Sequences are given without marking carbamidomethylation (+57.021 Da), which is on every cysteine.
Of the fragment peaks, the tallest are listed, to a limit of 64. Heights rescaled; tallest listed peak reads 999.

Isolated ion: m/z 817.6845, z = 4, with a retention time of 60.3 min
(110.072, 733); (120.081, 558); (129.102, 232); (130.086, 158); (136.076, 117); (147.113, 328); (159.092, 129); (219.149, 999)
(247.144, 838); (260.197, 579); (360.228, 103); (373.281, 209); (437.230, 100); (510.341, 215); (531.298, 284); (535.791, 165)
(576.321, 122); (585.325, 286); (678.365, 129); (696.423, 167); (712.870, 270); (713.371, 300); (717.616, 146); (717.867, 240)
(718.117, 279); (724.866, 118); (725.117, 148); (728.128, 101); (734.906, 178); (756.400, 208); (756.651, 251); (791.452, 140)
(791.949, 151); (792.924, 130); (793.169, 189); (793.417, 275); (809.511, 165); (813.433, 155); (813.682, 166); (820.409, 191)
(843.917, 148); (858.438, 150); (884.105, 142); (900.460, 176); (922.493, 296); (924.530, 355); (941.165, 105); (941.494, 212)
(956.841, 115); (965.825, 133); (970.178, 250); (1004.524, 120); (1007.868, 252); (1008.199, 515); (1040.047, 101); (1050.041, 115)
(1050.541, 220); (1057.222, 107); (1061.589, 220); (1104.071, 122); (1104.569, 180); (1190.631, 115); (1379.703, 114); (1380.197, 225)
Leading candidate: VFLSHSDRKVWLLFDYAEHDLWHIIK
Probability: 99%
Not ruled out: none
Formula: C157H227N39O38
Precursor mass error: +1.8 ppm
Explained intensity: 79%
Protein: Cyclin-dependent kinase 19 (CDK19, Q9BWU1)
Peak identities: 110.072 = imm(H), 120.081 = imm(F), 129.102 = y1-H2O, 130.086 = y1-NH3, 136.076 = imm(Y), 147.113 = y1, 159.092 = imm(W), 219.149 = a2, 247.144 = b2, 260.197 = y2, 360.228 = b3, 373.281 = y3, 437.230 = internal-LWH, 510.341 = y4, 531.298 = y8^2+, 535.791 = b9^2+, 576.321 = b10-H2O^2+, 585.325 = b10^2+, 678.365 = b11^2+, 696.423 = y5, 712.870 = y11^2+, 713.371 = y11^2+ isotope, 734.906 = b12^2+, 791.452 = b13^2+, 791.949 = b13^2+ isotope, 809.511 = y6, 813.433 = p-NH3^4+, 813.682 = p-NH3^4+ isotope, 820.409 = b20^3+, 843.917 = y13^2+, 900.460 = y14^2+, 922.493 = b15^2+, 924.530 = y7, 941.165 = y22^3+, 941.494 = y22^3+ isotope, 965.825 = b23^3+, 1007.868 = y24^3+, 1008.199 = y24^3+ isotope, 1050.041 = y16^2+, 1050.541 = y16^2+ isotope, 1061.589 = y8, 1104.071 = b18^2+, 1104.569 = b18^2+ isotope, 1190.631 = y9, 1379.703 = b22^2+, 1380.197 = b22^2+ isotope

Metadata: The sample derives from Homo sapiens. Proteolysis: trypsin. The peptide ions were fragmented by HCD.